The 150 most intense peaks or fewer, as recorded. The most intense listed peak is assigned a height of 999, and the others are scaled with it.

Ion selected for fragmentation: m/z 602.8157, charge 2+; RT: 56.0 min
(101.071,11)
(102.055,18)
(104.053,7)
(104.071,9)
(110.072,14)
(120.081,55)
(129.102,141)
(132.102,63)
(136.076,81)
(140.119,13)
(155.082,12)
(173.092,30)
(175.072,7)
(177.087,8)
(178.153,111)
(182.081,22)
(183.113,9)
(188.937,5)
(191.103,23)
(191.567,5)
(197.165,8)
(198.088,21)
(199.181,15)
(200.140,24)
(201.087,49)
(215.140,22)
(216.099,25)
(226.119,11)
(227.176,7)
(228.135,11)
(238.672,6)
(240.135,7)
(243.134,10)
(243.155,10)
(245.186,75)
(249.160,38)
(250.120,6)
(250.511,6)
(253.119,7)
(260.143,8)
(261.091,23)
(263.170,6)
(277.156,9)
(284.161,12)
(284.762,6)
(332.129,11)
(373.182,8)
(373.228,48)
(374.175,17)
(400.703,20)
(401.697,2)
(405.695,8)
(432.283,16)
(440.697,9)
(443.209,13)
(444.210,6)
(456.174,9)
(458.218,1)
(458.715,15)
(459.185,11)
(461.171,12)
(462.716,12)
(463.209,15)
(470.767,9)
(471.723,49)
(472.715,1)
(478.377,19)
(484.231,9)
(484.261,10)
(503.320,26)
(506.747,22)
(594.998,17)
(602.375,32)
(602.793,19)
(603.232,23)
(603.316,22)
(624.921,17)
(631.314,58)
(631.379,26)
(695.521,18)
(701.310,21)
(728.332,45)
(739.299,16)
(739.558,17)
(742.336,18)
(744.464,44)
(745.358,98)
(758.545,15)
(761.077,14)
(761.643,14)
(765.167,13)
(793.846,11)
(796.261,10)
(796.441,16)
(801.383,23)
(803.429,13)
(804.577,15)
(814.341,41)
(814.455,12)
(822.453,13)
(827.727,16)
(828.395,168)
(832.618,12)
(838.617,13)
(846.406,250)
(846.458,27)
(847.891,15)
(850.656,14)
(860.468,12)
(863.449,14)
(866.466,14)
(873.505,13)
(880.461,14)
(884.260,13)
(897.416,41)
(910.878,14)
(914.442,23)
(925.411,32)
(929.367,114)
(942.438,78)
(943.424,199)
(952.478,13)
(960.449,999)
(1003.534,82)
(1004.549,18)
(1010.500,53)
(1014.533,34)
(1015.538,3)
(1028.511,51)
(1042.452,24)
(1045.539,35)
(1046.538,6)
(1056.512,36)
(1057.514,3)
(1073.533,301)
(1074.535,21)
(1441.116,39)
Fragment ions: 132.102 = y1; 245.186 = y2; 260.143 = b2; 373.228 = b3; 631.314 = b5; 745.358 = b6; 373.182 = b6++; 846.406 = b7; 960.449 = b8; 1073.533 = b9; 227.176 = y2-H2O; 484.261 = b4-H2O; 728.332 = b6-NH3; 828.395 = b7-H2O; 942.438 = b8-H2O; 943.424 = b8-NH3; 471.723 = b8-H2O++; 1056.512 = b9-NH3; 603.316 = a5; 1045.539 = a9; 198.088 = internal NT-H2O; 200.140 = internal NI-CO; 215.140 = internal LE-CO; 216.099 = internal NT; 228.135 = internal NI; 243.134 = internal LE; 374.175 = internal MLE; 459.185 = internal ENTN; 102.055 = imm E; 104.053 = imm M; 1046.538 = a9 13C; 1057.514 = b9-NH3 13C; 1074.535 = b9 13C
Assignment: KMLEENTNIL - 0.99
Modified residues: none
Elemental formula: C51H89N13O18S
Mass error: -0.1 ppm
Share of listed intensity explained: 56%
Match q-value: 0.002
Species: Homo sapiens
Measured neutral mass: 1203.617 Da
Residues the ladder does not order: K1-M2

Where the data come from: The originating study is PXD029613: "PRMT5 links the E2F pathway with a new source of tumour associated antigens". Sample species: Homo sapiens. Sample conditions: strain: HCT116; material: colon cancer cells. Peptides analyzed as is, no protease digest. Acquired on Orbitrap Fusion Lumos.